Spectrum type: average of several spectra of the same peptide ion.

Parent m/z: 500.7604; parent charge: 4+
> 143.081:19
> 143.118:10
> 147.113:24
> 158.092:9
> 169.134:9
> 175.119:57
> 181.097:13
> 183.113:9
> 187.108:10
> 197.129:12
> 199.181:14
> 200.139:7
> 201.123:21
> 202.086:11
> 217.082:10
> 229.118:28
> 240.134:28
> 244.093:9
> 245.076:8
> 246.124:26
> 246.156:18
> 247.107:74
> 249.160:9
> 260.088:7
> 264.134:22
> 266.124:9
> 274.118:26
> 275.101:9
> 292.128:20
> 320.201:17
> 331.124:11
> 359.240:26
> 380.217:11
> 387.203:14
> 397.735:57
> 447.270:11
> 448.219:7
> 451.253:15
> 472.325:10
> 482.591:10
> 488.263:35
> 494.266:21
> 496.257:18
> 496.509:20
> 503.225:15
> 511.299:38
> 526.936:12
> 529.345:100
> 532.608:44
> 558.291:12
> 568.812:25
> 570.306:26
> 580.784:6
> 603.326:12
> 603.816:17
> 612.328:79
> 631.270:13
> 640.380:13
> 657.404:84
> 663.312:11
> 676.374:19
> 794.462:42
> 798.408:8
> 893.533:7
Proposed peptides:
* QYLDEKSDGAVHQGIIAR - 0.99
Mods: none | Formula: C86H138N26O29 | Intensity explained: 71% | From protein: 23S rRNA (guanosine-2'-O-)-methyltransferase RlmB (rlmB, P63177) | Residues: 56-73
Annotation:
158.09 y1-NH3
175.12 y1
201.12 internal LD-CO
217.08 internal DE-CO
229.12 internal LD
244.09 internal DGA
245.08 internal DE
246.16 y2
260.09 internal SDG
264.13 a2
266.12 internal HQ
274.12 b2-H2O
275.10 b2-NH3
292.13 b2
331.12 internal SDGA
359.24 y3
387.20 b3-H2O
397.74 y7 2+
447.27 y8 2+
451.25 y13 3+
472.33 y4
494.27 y14 3+
496.26 prec-H2O 4+
496.51 prec-NH3 4+
511.30 y10 2+
529.35 y5
532.61 y15 3+
568.81 y11 2+
570.31 y16 3+
603.33 y12-H2O 2+
603.82 y12-NH3 2+
612.33 y12 2+
631.27 b5-H2O
640.38 y6-NH3
657.40 y6
663.31 b12-H2O 2+
676.37 y13 2+
794.46 y7
798.41 y15 2+
893.53 y8

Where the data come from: Origin (species): Escherichia coli. Note that fragmentation was by HCD.